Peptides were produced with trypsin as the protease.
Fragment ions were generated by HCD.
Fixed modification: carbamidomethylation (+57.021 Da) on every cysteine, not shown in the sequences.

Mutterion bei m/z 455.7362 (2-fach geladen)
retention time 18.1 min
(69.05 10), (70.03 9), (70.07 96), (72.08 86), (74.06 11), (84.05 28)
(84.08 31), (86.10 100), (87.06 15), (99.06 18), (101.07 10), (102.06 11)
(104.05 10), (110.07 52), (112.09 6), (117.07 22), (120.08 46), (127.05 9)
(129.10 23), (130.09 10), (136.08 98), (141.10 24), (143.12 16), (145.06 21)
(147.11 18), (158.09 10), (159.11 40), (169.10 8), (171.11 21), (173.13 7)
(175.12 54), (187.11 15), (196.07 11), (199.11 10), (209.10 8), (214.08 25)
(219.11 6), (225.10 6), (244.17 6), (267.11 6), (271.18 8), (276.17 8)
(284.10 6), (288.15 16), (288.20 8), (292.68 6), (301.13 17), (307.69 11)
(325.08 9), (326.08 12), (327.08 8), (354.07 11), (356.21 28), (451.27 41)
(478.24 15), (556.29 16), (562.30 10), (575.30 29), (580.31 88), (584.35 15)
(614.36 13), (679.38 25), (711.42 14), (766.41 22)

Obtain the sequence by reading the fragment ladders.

Precursor m/z 455.7362, charge 2+, neutral mass 909.458 Da.

From a start of water plus a proton (19.018), the y ions read from the C-terminal end:
y1 175.12: +156.10 = R
y2 288.20: +113.08 = L/I
y3 451.27: +163.07 = Y
y4 580.31: +129.04 = E
y5 679.38: +99.07 = V
y6 766.41: +87.03 = S
Interval from the last y ion to the full peptide (MH+): 144.06 = tentatively G + S, order unknown

Result: {144.06}SVEYLR, incomplete where a mass is shown. Each L may be isoleucine.

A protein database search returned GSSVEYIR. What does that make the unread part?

GS weighs 144.053, for the gap of 144.06.
Total: 909.456 Da calculated, 909.458 Da from the precursor.

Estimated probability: 0.99
Fragment ions: 175.12 y1, 288.20 y2, 451.27 y3, 580.31 y4, 679.38 y5, 766.41 y6, 145.06 b2, 158.09 y1-NH3, 271.18 y2-NH3, 562.30 y4-H2O, 127.05 b2-H2O, 214.08 b3-H2O, 117.07 a2, 159.11 internal-SV-CO, 169.10 internal-SV-H2O, 187.11 internal-SV, 72.08 immonium V, 84.05 immonium E-H2O, 86.10 immonium L/I, 102.06 immonium E, 112.09 immonium R-NH3, 136.08 immonium Y